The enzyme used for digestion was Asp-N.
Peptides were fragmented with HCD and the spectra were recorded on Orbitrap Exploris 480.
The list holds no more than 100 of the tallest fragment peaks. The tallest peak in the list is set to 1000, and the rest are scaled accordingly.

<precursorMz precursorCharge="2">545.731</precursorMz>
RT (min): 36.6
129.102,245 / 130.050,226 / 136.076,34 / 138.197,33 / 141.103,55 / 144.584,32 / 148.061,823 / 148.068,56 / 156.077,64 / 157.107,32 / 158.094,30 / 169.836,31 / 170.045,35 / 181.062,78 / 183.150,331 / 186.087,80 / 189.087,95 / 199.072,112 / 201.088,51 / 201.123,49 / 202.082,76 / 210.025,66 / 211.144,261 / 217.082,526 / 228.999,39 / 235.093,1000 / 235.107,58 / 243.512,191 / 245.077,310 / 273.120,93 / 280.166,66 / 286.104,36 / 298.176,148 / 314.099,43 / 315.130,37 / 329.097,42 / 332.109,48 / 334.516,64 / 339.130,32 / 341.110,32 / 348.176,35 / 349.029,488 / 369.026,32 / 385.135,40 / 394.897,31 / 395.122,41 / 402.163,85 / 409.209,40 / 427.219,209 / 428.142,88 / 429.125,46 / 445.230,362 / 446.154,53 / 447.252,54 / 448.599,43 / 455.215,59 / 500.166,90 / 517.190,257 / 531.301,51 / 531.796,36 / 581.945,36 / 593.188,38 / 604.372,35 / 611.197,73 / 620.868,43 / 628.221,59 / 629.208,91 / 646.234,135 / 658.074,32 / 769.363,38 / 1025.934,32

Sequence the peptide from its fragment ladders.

Precursor neutral mass is 1089.447 Da (m/z 545.731, charge state 2+).

y ions: C-terminus first, starting mass water plus a proton (19.018):
y1 148.061: +129.043 = E
y2 235.093: +87.032 = S
y3 348.176: +113.083 = L/I
y4 445.230: +97.054 = P
Intact peptide (MH+) less the final y ion: 645.22 = a gap, not read here

The b series goes from the N-terminus, and its starting value is a proton (1.007):
b2 245.077: +244.070 = tentatively D + E, or M(+15.99) + P, order unknown
b3 332.109: +87.032 = S
b4 446.154: +114.045 = N
b5 517.190: +71.036 = A
b6 646.234: +129.044 = E

Putting the steps together: [244.070]SNAEPLSE. This is not a full sequence. L = Leu or Ile.

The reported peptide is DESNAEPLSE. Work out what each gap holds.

DE accounts for the 244.070 gap (calc. 244.070).
Total: 1089.446 Da calculated, 1089.447 Da from the precursor.

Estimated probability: 99%
What each peak is: 130.050 y1-H2O+, 148.061 y1+, 158.094 internal NA-CO, 183.150 internal PL-CO, 186.087 internal NA, 201.088 internal AE, 201.123 internal LS, 202.082 internal SN, 211.144 internal PL, 217.082 a2+, 235.093 y2+, 245.077 b2+, 273.120 internal SNA, 280.166 internal PLS-H2O, 298.176 internal PLS, 314.099 b3-H2O+, 315.130 internal NAE, 332.109 b3+, 348.176 y3+, 402.163 internal ESNA, 427.219 y4-H2O+, 428.142 b4-H2O+, 429.125 b4-NH3+, 445.230 y4+, 446.154 b4+, 500.166 b5-NH3+, 517.190 b5+, 628.221 b6-H2O+, 629.208 b6-NH3+, 646.234 b6+